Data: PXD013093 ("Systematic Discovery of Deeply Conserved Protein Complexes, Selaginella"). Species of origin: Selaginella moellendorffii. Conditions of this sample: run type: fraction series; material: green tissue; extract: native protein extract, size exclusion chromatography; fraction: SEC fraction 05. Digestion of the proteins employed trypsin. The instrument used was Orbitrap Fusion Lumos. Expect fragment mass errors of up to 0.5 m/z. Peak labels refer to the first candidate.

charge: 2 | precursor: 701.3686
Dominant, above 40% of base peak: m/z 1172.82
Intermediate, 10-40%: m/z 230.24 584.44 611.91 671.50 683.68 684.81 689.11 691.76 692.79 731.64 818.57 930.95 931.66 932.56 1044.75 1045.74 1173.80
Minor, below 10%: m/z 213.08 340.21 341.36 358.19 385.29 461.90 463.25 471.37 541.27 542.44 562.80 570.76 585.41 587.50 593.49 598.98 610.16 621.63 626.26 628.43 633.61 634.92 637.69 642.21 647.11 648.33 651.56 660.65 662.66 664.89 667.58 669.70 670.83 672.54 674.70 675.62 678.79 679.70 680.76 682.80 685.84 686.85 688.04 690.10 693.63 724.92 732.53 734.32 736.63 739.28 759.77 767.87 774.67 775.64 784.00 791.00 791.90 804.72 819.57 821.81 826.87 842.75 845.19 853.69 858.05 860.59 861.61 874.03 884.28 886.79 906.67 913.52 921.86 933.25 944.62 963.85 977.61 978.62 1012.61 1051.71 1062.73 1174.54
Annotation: y2 +PN at 230.24 | y4 +LQ at 471.37 | y5 +I at 584.44 | y6 +F at 731.64 | y7 +E at 860.59 | b5 at 542.44 | b6 +E at 671.50 | b7 +F at 818.57 | b8 +I at 931.66 | b9 +L at 1044.75 | b10 +Q at 1172.82 | p-H2O^2 at 692.79 | y5+i at 585.41 | b6+i at 672.54 | y6+i at 732.53 | b7+i at 819.57 | y7+i at 861.61 | b8+i at 932.56 | b9+i at 1045.74 | b10+i at 1173.80
Likeliest peptide: LGEIEEFILQPN
How sure: almost certain
Cleavages seen: 6 of 11
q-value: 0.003
Measured neutral mass: 1400.723 Da
Order not fixed by the main ion series: L1-E5, P11-N12